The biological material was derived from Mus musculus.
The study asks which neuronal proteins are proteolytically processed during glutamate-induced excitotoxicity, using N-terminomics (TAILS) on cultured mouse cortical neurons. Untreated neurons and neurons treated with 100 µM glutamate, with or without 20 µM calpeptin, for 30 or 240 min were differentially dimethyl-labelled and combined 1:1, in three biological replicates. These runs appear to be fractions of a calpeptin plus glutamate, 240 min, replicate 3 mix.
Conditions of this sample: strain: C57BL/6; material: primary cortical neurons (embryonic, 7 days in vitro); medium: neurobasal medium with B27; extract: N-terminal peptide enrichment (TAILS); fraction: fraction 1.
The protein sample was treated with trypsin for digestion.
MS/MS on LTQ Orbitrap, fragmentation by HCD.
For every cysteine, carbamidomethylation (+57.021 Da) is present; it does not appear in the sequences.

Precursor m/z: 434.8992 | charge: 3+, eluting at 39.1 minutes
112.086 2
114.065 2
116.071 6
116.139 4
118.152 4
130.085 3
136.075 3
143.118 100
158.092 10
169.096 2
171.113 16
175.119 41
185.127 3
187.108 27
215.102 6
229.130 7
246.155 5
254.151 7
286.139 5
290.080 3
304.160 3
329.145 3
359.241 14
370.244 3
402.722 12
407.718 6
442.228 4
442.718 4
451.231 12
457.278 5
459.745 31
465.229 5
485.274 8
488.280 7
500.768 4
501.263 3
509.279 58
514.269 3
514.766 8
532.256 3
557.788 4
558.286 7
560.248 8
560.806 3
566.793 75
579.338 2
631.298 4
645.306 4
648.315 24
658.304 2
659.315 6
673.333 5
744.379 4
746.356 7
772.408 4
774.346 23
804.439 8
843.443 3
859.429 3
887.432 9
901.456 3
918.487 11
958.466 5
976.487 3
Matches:
1. GLDVNK(me2)CEIAR (90%)
Formula: C54H95N17O18S | Share of listed intensity explained: 76% | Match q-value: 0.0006 | From protein: Coronin-1C (Coro1c, Q9WUM4) | Location: 324-334 | Species: Mus musculus
Fragment ions:
175.119,y(1) +R
246.155,y(2) +A
359.241,y(3) +I
488.280,y(4) +E
648.315,y(5) +C
804.439,y(6) +K(me2)
402.722,y(6)^2+
918.487,y(7) +N
459.745,y(7)^2+
509.279,y(8)^2+ +V
566.793,y(9)^2+ +D
171.113,b(2) +GL
286.139,b(3) +D
158.092,y(1)-NH3
229.130,y(2)-NH3
901.456,y(7)-NH3
451.231,y(7)-NH3^2+
500.768,y(8)-NH3^2+
557.788,y(9)-H2O^2+
143.118,a(2)
185.127,internal IA
187.108,internal DV-CO
215.102,internal DV
290.080,internal CE
329.145,internal DVN
370.244,internal VNK(me2)
442.228,internal LDVN
485.274,internal DVNK(me2)
560.248,internal NK(me2)CE
112.086,immonium R-NH3